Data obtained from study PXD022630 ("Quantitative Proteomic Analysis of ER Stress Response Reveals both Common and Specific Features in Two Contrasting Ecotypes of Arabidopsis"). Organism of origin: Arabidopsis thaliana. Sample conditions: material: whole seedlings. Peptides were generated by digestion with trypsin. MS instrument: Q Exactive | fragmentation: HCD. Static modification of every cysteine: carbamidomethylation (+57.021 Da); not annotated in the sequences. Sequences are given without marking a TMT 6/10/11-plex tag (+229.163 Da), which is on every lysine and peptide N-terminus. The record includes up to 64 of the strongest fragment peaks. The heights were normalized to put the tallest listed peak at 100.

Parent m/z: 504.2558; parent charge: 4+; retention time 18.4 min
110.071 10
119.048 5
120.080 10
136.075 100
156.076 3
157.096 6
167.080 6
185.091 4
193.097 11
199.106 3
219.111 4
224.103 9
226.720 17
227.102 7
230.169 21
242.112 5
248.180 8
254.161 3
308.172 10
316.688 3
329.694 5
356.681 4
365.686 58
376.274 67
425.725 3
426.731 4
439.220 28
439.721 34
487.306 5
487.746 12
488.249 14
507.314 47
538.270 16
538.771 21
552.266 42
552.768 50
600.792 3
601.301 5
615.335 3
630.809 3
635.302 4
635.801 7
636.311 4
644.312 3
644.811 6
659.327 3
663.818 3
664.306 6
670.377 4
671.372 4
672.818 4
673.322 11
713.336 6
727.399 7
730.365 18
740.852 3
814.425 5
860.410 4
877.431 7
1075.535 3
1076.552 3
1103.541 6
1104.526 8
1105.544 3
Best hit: RNDDFPEPSGYMK
Match probability: 0.99
Mods: only the fixed ones; Explained intensity: 75%; Cleavages seen: 10 of 12; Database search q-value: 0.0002; Measured neutral mass: 2012.994 Da
Assigned peaks:
376.274 y1+
507.314 y2+
254.161 y2++
670.377 y3+
727.399 y4+
814.425 y5+
615.335 b3+
308.172 b3++
730.365 b4+
365.686 b4++
877.431 b5+
439.220 b5++
487.746 b6++
552.266 b7++
600.792 b8++
644.312 b9++
672.818 b10++
713.336 b4-NH3+
356.681 b4-H2O++
860.410 b5-NH3+
635.302 b9-H2O++
635.801 b9-NH3++
663.818 b10-H2O++
664.306 b10-NH3++
157.096 int PS-CO
167.080 int PS-H2O
185.091 int PS
199.106 int PE-CO
224.103 int PSG-H2O
227.102 int PE
242.112 int PSG
120.080 imm. F
136.075 imm. Y
230.169 whole tag
488.249 b6++ isotope
552.768 b7++ isotope
636.311 b9-NH3++ isotope
671.372 y3+ isotope